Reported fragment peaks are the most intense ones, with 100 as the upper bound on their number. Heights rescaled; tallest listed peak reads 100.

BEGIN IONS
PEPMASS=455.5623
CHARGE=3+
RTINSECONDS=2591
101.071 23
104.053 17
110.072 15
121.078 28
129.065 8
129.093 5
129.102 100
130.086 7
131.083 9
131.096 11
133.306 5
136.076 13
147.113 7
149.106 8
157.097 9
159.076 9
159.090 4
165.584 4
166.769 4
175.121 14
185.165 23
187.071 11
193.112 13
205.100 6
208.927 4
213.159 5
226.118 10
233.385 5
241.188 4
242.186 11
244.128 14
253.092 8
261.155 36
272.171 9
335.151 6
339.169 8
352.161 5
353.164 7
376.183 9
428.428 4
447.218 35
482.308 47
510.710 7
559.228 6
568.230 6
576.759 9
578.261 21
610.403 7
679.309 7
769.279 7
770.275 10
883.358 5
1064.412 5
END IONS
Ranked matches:
  VLKDETTMADNK	0.99
Modifications: none
Chemical formula: C56H97N15O22S
Theoretical neutral mass: 1363.6653 Da
Error: -0.2 ppm
Backbone bonds with an ion: 7 of 11
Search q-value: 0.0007
Labelled peaks:
  104.053 immonium M
  129.102 y1-H2O
  130.086 y1-NH3
  131.083 y2 2+
  147.113 y1
  185.165 a2
  213.159 b2
  244.128 y2-NH3
  261.155 y2
  376.183 y3
  447.218 y4
  576.759 y10 2+
  578.261 y5
  679.309 y6

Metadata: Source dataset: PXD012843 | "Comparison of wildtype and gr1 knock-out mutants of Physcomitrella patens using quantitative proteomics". The sample analysed here came from Physcomitrium patens. Conditions of this sample: material: protonema; treatment: low light; mixed genotypes: wild type background (plastid roGFP2 sensor line) and gr1 knockout. The peptides come from proteins digested with trypsin. Note that the data were acquired on Q Exactive with HCD fragmentation.